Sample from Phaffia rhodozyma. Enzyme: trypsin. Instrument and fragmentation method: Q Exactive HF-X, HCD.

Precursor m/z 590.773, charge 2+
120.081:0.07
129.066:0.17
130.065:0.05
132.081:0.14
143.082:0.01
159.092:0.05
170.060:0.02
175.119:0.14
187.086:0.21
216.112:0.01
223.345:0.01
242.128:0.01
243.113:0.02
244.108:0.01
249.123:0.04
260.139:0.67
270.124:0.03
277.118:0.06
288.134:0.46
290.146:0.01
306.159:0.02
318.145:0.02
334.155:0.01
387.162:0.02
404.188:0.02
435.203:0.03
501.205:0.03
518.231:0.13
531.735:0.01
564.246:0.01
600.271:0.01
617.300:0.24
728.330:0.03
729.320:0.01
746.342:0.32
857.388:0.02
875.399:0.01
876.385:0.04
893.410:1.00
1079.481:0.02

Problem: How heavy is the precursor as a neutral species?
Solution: The expression (m/z − 1.00728) × 2 evaluates to 1179.531 Da.

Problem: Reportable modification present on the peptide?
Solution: No.

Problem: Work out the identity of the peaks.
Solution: 175.119 is y1 +R, 290.146 is y2 +D, 404.188 is y3 +N, 518.231 is y4 +N, 617.300 is y5 +V, 746.342 is y6 +E, 893.410 is y7 +F, 1079.481 is y8 +W, 288.134 is b2 +TW, 435.203 is b3 +F, 564.246 is b4 +E, 387.162 is y3-NH3, 501.205 is y4-NH3, 600.271 is y5-NH3, 728.330 is y6-H2O, 729.320 is y6-NH3, 875.399 is y7-H2O, 876.385 is y7-NH3, 531.735 is y8-NH3 2+, 270.124 is b2-H2O, 260.139 is a2, 249.123 is int. FE-CO, 277.118 is int. FE, 306.159 is int. WF-CO, 334.155 is int. WF, 120.081 is immonium F, 159.092 is immonium W

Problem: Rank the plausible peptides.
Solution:
#1 TWFEVNNDR (almost certain)